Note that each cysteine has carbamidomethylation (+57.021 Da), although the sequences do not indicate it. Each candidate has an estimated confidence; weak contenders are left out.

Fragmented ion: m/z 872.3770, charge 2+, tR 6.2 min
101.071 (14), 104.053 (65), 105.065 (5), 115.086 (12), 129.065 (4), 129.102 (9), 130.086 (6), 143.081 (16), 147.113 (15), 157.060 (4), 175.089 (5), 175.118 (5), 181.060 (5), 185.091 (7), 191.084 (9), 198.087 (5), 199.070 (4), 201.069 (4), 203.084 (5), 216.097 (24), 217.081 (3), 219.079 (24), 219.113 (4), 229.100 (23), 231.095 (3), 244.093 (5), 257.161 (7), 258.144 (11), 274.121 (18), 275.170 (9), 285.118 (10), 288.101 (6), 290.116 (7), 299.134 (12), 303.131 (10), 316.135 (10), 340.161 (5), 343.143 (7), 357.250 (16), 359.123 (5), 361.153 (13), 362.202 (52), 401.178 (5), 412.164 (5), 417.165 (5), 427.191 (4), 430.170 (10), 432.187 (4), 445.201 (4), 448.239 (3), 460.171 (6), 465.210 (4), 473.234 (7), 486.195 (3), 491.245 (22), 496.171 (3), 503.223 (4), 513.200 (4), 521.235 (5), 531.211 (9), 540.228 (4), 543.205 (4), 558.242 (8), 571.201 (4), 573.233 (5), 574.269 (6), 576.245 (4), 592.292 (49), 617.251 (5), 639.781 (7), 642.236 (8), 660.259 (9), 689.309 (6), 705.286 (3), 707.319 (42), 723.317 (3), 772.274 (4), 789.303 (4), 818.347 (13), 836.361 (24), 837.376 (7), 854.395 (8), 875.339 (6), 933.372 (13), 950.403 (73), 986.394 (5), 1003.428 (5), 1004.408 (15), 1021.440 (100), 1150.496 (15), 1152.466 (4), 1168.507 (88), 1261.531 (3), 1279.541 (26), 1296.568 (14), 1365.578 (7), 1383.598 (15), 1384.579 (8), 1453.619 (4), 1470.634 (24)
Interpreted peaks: 147.113 (y1); 275.170 (y2); 362.202 (y3); 491.245 (y4); 592.292 (y5); 707.319 (y6); 836.361 (y7); 950.403 (y8); 1021.440 (y9); 1168.507 (y10); 1296.568 (y11); 1383.598 (y12); 1470.634 (y13); 143.081 (b2); 274.121 (b3); 361.153 (b4); 576.245 (b6); 723.317 (b7); 1152.466 (b11); 129.102 (y1-H2O); 130.086 (y1-NH3); 257.161 (y2-H2O); 258.144 (y2-NH3); 473.234 (y4-H2O); 689.309 (y6-H2O); 818.347 (y7-H2O); 933.372 (y8-NH3); 1003.428 (y9-H2O); 1004.408 (y9-NH3); 1150.496 (y10-H2O); 1279.541 (y11-NH3); 639.781 (y11-H2O++); 1365.578 (y12-H2O); 343.143 (b4-H2O); 430.170 (b5-H2O); 115.086 (a2); 175.089 (internal AM-CO); 191.084 (internal MS-CO); 198.087 (internal SQ-H2O); 199.070 (internal DT-H2O); 201.069 (internal MS-H2O); 203.084 (internal AM); 216.097 (internal SQ); 217.081 (internal DT); 219.079 (internal MS); 219.113 (internal FA); 231.095 (internal TE); 244.093 (internal NE); 285.118 (internal SSQ-H2O); 290.116 (internal AMS); 303.131 (internal SSQ); 101.071 (imm(Q)); 104.053 (imm(M))
Candidate peptides:
1. AAMSSQFANEDTESQK [almost certain]
PTMs: none; Chemical formula: C70H110N20O30S; Mass error: -1.3 ppm; Share of listed intensity explained: 77%; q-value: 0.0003; Order not shown by the fragments: none

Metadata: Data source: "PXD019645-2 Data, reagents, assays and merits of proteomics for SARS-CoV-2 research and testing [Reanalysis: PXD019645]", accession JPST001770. Cleaved with trypsin. For these measurements the instrument was Orbitrap Fusion Lumos.